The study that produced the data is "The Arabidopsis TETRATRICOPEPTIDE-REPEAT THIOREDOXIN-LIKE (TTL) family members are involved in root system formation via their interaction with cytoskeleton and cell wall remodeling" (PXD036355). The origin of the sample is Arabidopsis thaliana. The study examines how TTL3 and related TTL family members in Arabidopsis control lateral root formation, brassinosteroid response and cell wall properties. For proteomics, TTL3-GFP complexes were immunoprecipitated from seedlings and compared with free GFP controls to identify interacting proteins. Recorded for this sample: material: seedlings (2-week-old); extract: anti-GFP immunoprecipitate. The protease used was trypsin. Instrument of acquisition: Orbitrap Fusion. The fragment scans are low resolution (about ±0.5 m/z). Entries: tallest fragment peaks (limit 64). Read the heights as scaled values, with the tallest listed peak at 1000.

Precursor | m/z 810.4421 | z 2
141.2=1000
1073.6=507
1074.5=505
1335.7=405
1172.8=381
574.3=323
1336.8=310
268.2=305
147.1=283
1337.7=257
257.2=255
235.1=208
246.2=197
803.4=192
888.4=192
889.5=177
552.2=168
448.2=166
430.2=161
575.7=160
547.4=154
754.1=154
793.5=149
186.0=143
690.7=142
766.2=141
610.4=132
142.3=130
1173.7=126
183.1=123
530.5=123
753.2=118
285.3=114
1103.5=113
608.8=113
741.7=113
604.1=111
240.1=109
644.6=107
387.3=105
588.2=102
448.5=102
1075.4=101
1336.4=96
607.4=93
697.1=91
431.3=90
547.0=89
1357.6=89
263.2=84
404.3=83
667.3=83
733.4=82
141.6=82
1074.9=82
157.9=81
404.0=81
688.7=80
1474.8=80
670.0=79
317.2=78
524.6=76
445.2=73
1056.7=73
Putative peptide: K[+57.0215]VYVGQAQDGISAVK
Estimated confidence: 60%
Competing matches: [+57.0215]-KVYVGQAQDGISAVK, 30%
The fragments leave the site open.
Observed mass: 1618.870 Da
Fragment ions (first sequence): 1073.6: y11, 1335.7: y13, 1172.8: y12, 574.3: y6, 268.2: b2-NH3, 147.1: y1, 257.2: a2, 246.2: y2, 803.4: b7, 888.4: y9, 448.2: b3, 430.2: b3-H2O, 547.4: b4, 1173.7: y12 isotope, 285.3: b2, 1103.5: b10, 608.8: b11++, 387.3: y4-NH3, 1357.6: b13-NH3, 404.3: y4, 317.2: y3, 445.2: y9++, 1056.7: y11-NH3